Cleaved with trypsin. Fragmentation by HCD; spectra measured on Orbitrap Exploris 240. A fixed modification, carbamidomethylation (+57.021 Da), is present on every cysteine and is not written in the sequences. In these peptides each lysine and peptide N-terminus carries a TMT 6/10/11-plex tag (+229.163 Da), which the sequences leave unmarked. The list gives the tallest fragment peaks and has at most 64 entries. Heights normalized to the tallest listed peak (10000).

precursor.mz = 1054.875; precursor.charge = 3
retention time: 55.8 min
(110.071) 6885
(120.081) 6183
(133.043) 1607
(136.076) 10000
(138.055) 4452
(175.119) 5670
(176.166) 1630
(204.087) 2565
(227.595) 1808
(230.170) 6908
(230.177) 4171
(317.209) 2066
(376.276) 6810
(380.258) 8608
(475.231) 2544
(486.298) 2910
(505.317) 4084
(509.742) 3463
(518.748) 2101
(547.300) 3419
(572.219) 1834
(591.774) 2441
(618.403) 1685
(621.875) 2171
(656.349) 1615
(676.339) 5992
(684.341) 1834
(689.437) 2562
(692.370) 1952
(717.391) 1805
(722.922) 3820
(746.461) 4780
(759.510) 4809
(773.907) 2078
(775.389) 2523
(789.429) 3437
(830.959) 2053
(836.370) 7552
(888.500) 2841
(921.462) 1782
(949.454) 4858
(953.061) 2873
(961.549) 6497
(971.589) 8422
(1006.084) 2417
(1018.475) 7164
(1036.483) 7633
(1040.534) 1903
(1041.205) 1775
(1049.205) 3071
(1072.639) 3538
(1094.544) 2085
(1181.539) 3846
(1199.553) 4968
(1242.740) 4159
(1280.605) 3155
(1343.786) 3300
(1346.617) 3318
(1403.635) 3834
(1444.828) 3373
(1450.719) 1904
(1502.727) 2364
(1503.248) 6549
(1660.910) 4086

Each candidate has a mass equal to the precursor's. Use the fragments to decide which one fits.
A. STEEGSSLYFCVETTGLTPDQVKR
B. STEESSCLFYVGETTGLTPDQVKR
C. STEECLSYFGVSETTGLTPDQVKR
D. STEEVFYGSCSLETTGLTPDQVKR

Option C, STEECLSYFGVSETTGLTPDQVKR.

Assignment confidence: 99%
Ions assigned:
175.119,y1+
759.510,y4+
380.258,y4++
971.589,y6+
486.298,y6++
1072.639,y7+
1242.740,y9+
621.875,y9++
1343.786,y10+
1444.828,y11+
722.922,y11++
1660.910,y13+
830.959,y13++
547.300,b3+
676.339,b4+
836.370,b5+
949.454,b6+
1036.483,b7+
1199.553,b8+
1346.617,b9+
1403.635,b10+
1502.727,b11+
1018.475,b7-H2O+
1181.539,b8-H2O+
921.462,a6+
1049.205,prec-NH3+++
120.081,imm. F
133.043,imm. C(cam)
136.076,imm. Y
230.170,cleaved tag